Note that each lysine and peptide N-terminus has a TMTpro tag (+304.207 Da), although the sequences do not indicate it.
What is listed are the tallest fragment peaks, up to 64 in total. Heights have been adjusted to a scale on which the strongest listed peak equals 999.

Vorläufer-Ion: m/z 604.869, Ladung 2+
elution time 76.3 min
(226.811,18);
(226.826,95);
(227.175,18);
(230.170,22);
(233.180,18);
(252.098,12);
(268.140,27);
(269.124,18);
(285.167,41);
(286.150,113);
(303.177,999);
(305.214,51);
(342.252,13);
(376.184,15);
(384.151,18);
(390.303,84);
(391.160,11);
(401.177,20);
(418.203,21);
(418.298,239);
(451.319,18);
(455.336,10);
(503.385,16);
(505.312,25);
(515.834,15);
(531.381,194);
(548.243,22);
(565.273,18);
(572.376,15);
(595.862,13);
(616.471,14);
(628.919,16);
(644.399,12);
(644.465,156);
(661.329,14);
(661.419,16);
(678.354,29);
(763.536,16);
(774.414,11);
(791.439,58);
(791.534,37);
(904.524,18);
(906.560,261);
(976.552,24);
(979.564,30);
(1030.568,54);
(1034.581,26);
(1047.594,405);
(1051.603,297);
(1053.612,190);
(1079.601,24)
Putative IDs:
1) IILFDQR [0.99]
Modified residues: only the fixed ones; Elemental formula: C50[13C]7H94N12[15N]2O14; Calculated monoisotopic mass: 1207.7249 Da; Matched intensity: 63%; Cleavages seen: 5 of 6; Protein match: Proline iminopeptidase (pip, Q6MHR0); Measured neutral mass: 1207.723 Da; Residues the ladder does not order: Q6-R7
Annotated peaks: [(227.175, "internal IL"), (285.167, "y2-18"), (286.150, "y2-17"), (303.177, "y2"), (305.214, "cleaved tag"), (376.184, "internal LFD"), (390.303, "a1"), (391.160, "internal FDQ"), (401.177, "y3-17"), (418.203, "y3"), (418.298, "b1"), (503.385, "a2"), (531.381, "b2"), (548.243, "y4-17"), (565.273, "y4"), (595.862, "precursor-18^2"), (616.471, "a3"), (644.465, "b3"), (661.329, "y5-17"), (678.354, "y5"), (763.536, "a4"), (774.414, "y6-17"), (791.439, "y6"), (791.534, "b4"), (906.560, "b5")]

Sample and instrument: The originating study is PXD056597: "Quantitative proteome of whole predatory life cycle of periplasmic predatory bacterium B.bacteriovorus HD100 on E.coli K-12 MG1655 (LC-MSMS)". Taxon: Bdellovibrio bacteriovorus HD100. The digest was prepared with trypsin. Run on Orbitrap Fusion Lumos.